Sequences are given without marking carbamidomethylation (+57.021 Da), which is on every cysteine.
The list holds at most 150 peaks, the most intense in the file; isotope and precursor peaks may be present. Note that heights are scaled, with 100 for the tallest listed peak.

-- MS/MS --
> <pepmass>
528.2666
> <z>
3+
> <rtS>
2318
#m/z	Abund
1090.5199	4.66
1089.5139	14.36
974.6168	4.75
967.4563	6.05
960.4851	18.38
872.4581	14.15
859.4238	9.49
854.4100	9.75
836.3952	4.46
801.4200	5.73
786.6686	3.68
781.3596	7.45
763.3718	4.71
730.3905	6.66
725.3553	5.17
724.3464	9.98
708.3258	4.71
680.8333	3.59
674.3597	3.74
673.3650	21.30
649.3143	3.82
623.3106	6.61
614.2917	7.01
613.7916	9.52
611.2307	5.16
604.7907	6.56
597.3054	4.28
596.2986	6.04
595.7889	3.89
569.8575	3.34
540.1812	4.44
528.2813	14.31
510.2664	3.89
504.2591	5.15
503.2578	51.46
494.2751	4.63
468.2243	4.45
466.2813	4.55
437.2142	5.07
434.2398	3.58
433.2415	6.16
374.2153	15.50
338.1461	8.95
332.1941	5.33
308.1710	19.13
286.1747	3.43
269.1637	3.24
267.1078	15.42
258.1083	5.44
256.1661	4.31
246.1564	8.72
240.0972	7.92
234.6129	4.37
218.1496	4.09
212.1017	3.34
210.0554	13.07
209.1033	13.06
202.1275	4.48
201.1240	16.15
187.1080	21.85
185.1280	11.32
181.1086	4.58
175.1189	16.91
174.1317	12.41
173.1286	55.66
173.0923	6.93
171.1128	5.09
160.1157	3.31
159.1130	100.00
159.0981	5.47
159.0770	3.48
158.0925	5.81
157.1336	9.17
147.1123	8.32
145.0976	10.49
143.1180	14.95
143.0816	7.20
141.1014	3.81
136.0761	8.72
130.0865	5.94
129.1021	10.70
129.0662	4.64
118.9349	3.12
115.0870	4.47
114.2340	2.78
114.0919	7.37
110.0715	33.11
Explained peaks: a2 159.1130, y4 503.2578, imm. H 110.0715, b2 187.1080, y6 673.3650, internal-VAH 308.1710, y9 960.4851, y1 175.1189, y3 374.2153, internal-HE 267.1078, internal-VA-CO 143.1180, y10 1089.5139, internal-AH 209.1033, y11 2+ 613.7916, y8 859.4238, internal-AHE 338.1461, y2 246.1564, internal-EQ-H2O 240.0972, y11 2+ 13C 614.2917, b6 623.3106, y11-H2O 2+ 604.7907, b10 967.4563, y1-NH3 158.0925, internal-EQ 258.1083, y4 13C 504.2591, internal-VA 171.1128, internal-VAHE 437.2142, b8-H2O 763.3718, y10 13C 1090.5199, b5 494.2751, internal-AH-CO 181.1086, a5 466.2813, y12 2+ 649.3143, internal-TG 159.0770, b3 286.1747, a2 13C 160.1157
Ranking:
1. SVVAHETGEGIEQAR [very strong, 99%]
PTMs: none
Theoretical neutral mass: 1581.7747 Da
Explained intensity: 56%
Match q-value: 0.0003
From protein: Acyl-coenzyme A oxidase acox-1.2 (acox-1.2, O62137)
Protein positions: 390-404
Taxon: Caenorhabditis elegans

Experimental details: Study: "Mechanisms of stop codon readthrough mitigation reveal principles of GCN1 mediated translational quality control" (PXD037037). Species in the dataset: Caenorhabditis elegans and Homo sapiens. Peptides were generated by digestion with trypsin. How were the spectra acquired? On Q Exactive HF, using HCD.